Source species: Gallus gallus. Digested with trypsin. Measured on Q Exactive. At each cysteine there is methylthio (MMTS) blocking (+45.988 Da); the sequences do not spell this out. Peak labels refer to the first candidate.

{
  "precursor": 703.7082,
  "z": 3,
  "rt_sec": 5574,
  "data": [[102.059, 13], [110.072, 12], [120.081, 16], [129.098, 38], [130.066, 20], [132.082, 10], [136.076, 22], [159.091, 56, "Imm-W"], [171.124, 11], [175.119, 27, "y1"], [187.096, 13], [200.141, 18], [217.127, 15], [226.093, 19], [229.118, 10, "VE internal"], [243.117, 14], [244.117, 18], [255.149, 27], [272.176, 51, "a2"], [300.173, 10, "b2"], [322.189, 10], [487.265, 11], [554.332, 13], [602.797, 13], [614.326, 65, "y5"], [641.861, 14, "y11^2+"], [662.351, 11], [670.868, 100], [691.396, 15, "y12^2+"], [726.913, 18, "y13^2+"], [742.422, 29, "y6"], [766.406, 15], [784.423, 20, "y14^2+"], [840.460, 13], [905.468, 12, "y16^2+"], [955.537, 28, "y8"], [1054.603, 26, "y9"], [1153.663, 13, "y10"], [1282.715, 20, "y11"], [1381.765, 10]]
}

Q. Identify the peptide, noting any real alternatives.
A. WLNQN(deam)AVEVVNVKPQVDR - 0.85; WLN(deam)QNAVEVVNVKPQVDR - 0.15

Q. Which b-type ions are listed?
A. b2.

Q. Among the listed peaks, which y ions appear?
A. y1, y5, y6, y8, y9, y10, y11, y12, y13, y14 and y16.